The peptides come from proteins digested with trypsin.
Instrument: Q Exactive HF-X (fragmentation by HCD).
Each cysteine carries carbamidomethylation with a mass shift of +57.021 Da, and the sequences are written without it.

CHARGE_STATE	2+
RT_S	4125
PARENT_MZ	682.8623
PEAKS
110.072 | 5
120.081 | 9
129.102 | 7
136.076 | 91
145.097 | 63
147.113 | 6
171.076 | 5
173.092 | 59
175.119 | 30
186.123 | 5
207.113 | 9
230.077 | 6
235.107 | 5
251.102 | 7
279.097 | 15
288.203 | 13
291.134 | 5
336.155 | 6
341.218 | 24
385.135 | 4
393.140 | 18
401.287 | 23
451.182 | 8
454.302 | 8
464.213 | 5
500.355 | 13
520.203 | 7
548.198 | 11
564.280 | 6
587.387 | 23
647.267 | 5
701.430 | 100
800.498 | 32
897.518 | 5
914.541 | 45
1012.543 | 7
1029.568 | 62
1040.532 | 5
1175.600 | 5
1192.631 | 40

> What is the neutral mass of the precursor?
Computed: 1363.710 Da. Method: (m/z − 1.00728) × 2.

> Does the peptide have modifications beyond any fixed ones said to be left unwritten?
No reportable modification.

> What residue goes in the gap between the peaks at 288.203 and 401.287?
Peak-to-peak difference 113.084; matches leucine or isoleucine (L/I), residue mass 113.084.

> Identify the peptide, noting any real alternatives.
TAYDNVNSVLIR (very high, 99%)

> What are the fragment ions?
136.076 (immonium Y) | 145.097 (a2) | 173.092 (b2) | 175.119 (y1) | 207.113 (int(AY-CO)) | 230.077 (int(DN)) | 235.107 (int(AY)) | 251.102 (int(YD-CO)) | 279.097 (int(YD)) | 288.203 (y2) | 336.155 (b3) | 393.140 (int(YDN)) | 401.287 (y3) | 451.182 (b4) | 500.355 (y4) | 548.198 (b5-NH3) | 587.387 (y5) | 647.267 (b6-NH3) | 701.430 (y6) | 800.498 (y7) | 897.518 (y8-NH3) | 914.541 (y8) | 1012.543 (y9-NH3) | 1029.568 (y9) | 1175.600 (y10-NH3) | 1192.631 (y10)

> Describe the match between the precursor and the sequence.
The mass error is +0.3 ppm, as the calculated m/z is 682.8621.

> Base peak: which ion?
The peak at m/z 701.430 is assigned to y6, which represents the last 6 residues (NSVLIR), charge 1+.